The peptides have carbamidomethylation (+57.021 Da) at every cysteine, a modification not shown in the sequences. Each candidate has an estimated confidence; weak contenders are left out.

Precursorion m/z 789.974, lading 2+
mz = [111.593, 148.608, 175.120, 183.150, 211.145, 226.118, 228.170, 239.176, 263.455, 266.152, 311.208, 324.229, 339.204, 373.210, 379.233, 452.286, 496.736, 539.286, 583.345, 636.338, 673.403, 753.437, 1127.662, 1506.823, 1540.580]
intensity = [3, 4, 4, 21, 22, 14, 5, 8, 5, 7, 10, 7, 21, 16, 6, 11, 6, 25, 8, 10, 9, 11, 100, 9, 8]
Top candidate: GAPIIPLMLTAIAAAR
Reliability: 0.90
Mods: none
Elemental formula: C72H127N19O18S
Bond coverage: 5 of 15
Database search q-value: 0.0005
Species: Gibberella zeae
Measured neutral mass: 1577.933 Da
Order taken from the database: G1-P3, P6-L9, T10-A15
Annotated peaks:
y(1)	175.120
internal-PI-CO	183.150
internal-PI	211.145
b(3)	226.118
a(4)	311.208
internal-PII	324.229
b(4)	339.204
b(5)	452.286
y(7)	673.403
y(11)	1127.662

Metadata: The sample material stems from Fusarium graminearum. Sample conditions: extract: stress granule-enriched fraction. The protease here was trypsin. Spectra were acquired on Q Exactive.